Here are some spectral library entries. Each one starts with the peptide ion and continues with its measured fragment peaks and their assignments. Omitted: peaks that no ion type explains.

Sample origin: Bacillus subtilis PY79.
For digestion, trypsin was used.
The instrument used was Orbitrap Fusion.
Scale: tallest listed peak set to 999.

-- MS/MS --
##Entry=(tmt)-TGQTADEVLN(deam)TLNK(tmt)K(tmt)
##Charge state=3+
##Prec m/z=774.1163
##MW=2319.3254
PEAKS
{230.171, 999} whole tag
{303.224, 71} a(1)
{331.219, 98} b(1)
{376.277, 220} y(1)
{388.240, 81} b(2)
{488.305, 94} a(3)
{516.299, 195} b(3)
{531.359, 614} y(5)^2
{588.873, 152} y(6)^2
{617.347, 150} b(4)
{688.383, 116} b(5)
{733.536, 92} y(2)
{803.412, 627} b(6)
{847.578, 193} y(3)
{904.460, 153} a(7)
{932.453, 569} b(7)
{960.662, 172} y(4)
{1003.529, 100} a(8)
{1031.522, 275} b(8)
{1061.709, 188} y(5)
{1144.604, 140} b(9)
{1176.736, 251} y(6)
{1259.632, 279} b(10)
{1289.821, 95} y(7)
P(correct): 99%

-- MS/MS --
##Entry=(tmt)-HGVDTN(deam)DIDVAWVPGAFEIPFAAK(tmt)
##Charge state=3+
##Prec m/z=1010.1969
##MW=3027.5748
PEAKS
{110.071, 17} imm H
{120.081, 56} imm F
{155.082, 64} internal PG
{159.092, 192} imm W
{217.134, 22} internal PF-CO
{226.119, 125} internal PGA
{229.119, 21} internal DI
{230.171, 169} whole tag
{245.129, 27} internal PF
{277.119, 34} internal FE
{316.167, 31} internal PFA
{367.230, 72} b(1)
{373.188, 63} internal PGAF
{376.277, 154} y(1)
{424.252, 44} b(2)
{447.314, 119} y(2)
{459.173, 25} internal N(deam)DID
{495.326, 23} a(3)
{502.231, 146} internal PGAFE
{518.352, 115} y(3)
{523.321, 91} b(3)
{615.316, 41} internal PGAFEI
{638.348, 236} b(4)
{665.421, 59} y(4)
{721.385, 52} b(5)-H2O
{739.396, 107} b(5)
{762.473, 757} y(5)
{836.409, 22} b(6)-H2O
{854.423, 188} b(6)
{875.557, 75} y(6)
{951.440, 94} b(7)-H2O
{969.450, 567} b(7)
{1004.599, 31} y(7)
{1054.540, 22} a(8)
{1082.533, 109} b(8)
{1151.670, 32} y(8)
{1179.551, 128} b(9)-H2O
{1197.561, 999} b(9)
{1268.639, 39} a(10)
{1296.630, 150} b(10)
{1339.669, 25} a(11)
{1349.653, 20} b(11)-H2O
{1367.666, 172} b(11)
{1376.780, 97} y(11)
{1525.747, 21} a(12)
{1553.745, 32} b(12)
P(correct): 99%

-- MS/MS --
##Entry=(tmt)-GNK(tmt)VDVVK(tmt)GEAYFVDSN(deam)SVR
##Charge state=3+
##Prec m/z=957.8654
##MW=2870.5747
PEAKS
{120.081, 42} imm F
{136.076, 53} imm Y
{158.092, 74} y(1)-NH3
{175.119, 304} y(1)
{230.170, 629} whole tag
{257.161, 61} y(2)-NH3
{274.188, 35} y(2)
{344.194, 54} y(3)-NH3
{361.220, 999} y(3)
{458.237, 56} y(4)-H2O
{476.247, 74} y(4)
{486.799, 201} b(5)^2
{545.269, 40} y(5)-H2O
{563.280, 553} y(5)
{585.868, 31} b(7)^2
{678.305, 34} y(6)
{730.497, 46} a(3)
{758.492, 82} b(3)
{893.049, 140} b(11)^2
{950.507, 79} y(15)^2
{972.590, 400} b(5)
{1071.656, 102} b(6)
{1087.511, 37} y(9)
{1158.542, 33} y(10)
{1170.732, 70} b(7)
{1256.196, 91} b(17)^2
{1344.611, 35} y(12)
{1527.988, 148} b(8)
{1686.058, 135} a(10)
{1714.064, 218} b(10)
P(correct): 99%

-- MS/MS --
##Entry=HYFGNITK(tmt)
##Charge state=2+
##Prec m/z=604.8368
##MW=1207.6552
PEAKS
{110.071, 522} imm H
{120.081, 62} imm F
{136.076, 99} imm Y
{230.171, 999} whole tag
{273.135, 502} a(2)
{301.130, 355} b(2)
{319.141, 45} internal FGN
{376.277, 392} y(1)
{430.189, 241} b(3)-H2O
{477.325, 295} y(2)
{590.409, 91} y(3)
{704.454, 49} y(4)
{761.475, 226} y(5)
{908.544, 291} y(6)
{1071.607, 106} y(7)
P(correct): 99%